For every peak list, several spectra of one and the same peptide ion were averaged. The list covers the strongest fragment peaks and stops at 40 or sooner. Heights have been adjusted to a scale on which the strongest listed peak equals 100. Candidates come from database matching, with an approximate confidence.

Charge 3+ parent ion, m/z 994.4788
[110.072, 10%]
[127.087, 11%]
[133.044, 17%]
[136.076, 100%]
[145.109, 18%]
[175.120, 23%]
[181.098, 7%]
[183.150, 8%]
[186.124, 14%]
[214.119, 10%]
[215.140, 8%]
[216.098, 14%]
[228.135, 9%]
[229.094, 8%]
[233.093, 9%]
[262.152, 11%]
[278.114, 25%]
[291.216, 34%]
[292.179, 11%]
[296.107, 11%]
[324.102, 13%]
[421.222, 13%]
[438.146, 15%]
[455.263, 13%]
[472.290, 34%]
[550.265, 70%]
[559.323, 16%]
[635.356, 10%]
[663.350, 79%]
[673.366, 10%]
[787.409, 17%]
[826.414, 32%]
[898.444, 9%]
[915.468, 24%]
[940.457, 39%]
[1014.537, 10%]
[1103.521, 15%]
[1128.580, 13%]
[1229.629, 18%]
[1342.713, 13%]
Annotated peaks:
y_1+ +R	175.12
y_2+ +S	262.15
y_4+ +PL	472.29
y_5+ +S	559.32
y_6+ +N	673.37
y_7+ +N	787.41
y_8+ +Q	915.47
y_9+ +V	1014.54
y_10+ +N	1128.58
y_11+ +T	1229.63
y_12+ +L	1342.71
b_1+ +[+144.1021]-F	292.18
b_2+ +E	421.22
b_3+ +E	550.27
b_4+ +L	663.35
b_5+ +Y	826.41
b_6+ +N	940.46
b_7+ +Y	1103.52
y_4-NH3+	455.26
y_4-NH3++	228.14
y_8-NH3+	898.44
a_4+	635.36
int NV-CO	186.12
int NV	214.12
int LT	215.14
int TN	216.10
int NN	229.09
int YN	278.11
int YC[+57.0215]-CO	296.11
int YC[+57.0215]	324.10
int NYC[+57.0215]	438.15
imm(C(cam))	133.04
imm(Y)	136.08
whole tag	145.11
ID: [+144.1021]-FEELYNYC[+57.0215]YNVLTNVQNNSPLSR
Conf.: very high
Molecular formula: C129[13C]3H197N34[15N]O42S; Share of listed intensity explained: 90%

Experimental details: The sample was sourced from Plasmodium falciparum. Precursor fragmentation: HCD.